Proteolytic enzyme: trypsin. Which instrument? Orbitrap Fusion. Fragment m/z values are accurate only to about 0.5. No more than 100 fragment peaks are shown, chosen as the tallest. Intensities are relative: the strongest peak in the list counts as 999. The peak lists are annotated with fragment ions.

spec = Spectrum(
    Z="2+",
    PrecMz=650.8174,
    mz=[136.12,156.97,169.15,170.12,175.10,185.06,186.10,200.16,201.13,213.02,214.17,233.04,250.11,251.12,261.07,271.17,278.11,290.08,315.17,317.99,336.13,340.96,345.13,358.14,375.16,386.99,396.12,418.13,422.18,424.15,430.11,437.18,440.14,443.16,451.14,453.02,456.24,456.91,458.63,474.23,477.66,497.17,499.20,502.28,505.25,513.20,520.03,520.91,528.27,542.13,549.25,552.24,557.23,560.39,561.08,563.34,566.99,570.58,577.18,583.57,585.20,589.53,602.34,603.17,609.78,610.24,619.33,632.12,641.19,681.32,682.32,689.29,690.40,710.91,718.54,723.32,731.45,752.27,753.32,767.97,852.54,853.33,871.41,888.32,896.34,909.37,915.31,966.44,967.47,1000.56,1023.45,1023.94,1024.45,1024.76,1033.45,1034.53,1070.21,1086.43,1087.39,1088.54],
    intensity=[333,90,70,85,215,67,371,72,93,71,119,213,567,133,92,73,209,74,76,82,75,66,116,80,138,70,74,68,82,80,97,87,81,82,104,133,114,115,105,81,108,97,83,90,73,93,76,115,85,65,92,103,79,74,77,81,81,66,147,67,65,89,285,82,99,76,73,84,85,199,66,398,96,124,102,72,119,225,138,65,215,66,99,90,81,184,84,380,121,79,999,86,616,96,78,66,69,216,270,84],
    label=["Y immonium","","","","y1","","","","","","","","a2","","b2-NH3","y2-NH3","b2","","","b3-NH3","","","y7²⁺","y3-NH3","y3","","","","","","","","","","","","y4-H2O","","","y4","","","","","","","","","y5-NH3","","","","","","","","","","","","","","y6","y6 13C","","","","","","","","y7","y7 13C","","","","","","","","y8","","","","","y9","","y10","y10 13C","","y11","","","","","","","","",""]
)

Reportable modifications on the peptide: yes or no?
None.

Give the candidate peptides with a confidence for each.
NYGGGYSGAVSIR [confident]

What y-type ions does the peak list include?
y1, y3, y4, y6, y7, y8, y9, y10 and y11.

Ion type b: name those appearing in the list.
b2.

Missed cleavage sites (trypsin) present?
None.

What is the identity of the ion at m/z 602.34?
m/z 602.34 corresponds to y6, i.e. the last 6 residues (GAVSIR), charge 1+.